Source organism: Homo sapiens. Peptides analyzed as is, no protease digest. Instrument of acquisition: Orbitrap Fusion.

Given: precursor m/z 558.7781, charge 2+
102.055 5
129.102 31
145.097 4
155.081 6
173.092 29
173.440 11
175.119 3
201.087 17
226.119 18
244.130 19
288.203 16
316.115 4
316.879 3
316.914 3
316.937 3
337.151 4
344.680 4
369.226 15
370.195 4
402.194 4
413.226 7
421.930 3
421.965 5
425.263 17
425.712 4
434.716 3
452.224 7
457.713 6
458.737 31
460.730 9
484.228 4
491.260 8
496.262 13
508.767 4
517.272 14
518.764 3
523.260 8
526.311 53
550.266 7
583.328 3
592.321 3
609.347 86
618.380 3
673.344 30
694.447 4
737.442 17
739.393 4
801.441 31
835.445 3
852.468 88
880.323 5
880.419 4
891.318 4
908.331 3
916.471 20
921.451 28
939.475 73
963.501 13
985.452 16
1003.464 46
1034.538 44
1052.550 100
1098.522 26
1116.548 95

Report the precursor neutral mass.
Result 1115.542 Da; calc: (m/z − 1.00728) × 2.

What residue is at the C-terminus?
That is leucine or isoleucine (L/I).

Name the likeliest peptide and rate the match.
AEDKM[Oxidation]THRI
Match probability: 0.99

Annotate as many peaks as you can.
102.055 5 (imm(E))
129.102 31 (none)
145.097 4 (none)
155.081 6 (none)
173.092 29 (a2+)
173.440 11 (none)
175.119 3 (none)
201.087 17 (b2+)
226.119 18 (none)
244.130 19 (none)
288.203 16 (y2+)
316.115 4 (b3+)
316.879 3 (none)
316.914 3 (none)
316.937 3 (none)
337.151 4 (none)
344.680 4 (none)
369.226 15 (none)
370.195 4 (none)
402.194 4 (none)
413.226 7 (none)
421.930 3 (none)
421.965 5 (none)
425.263 17 (y3+)
425.712 4 (none)
434.716 3 (none)
452.224 7 (none)
457.713 6 (none)
458.737 31 (y7++)
460.730 9 (none)
484.228 4 (b8-H2O++)
491.260 8 (y8-CH4SO++)
496.262 13 (none)
508.767 4 (none)
517.272 14 (none)
518.764 3 (none)
523.260 8 (y8++)
526.311 53 (y4+)
550.266 7 (parent-NH3++)
583.328 3 (none)
592.321 3 (none)
609.347 86 (y5-CH4SO+)
618.380 3 (none)
673.344 30 (y5+)
694.447 4 (none)
737.442 17 (y6-CH4SO+)
739.393 4 (none)
801.441 31 (y6+)
835.445 3 (none)
852.468 88 (y7-CH4SO+)
880.323 5 (none)
880.419 4 (none)
891.318 4 (none)
908.331 3 (none)
916.471 20 (y7+)
921.451 28 (b8-CH4SO+)
939.475 73 (none)
963.501 13 (none)
985.452 16 (b8+)
1003.464 46 (none)
1034.538 44 (none)
1052.550 100 (none)
1098.522 26 (none)
1116.548 95 (parent+)

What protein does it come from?
G patch domain and ankyrin repeat-containing protein 1 (GPANK1, O95872), residues 100 to 108.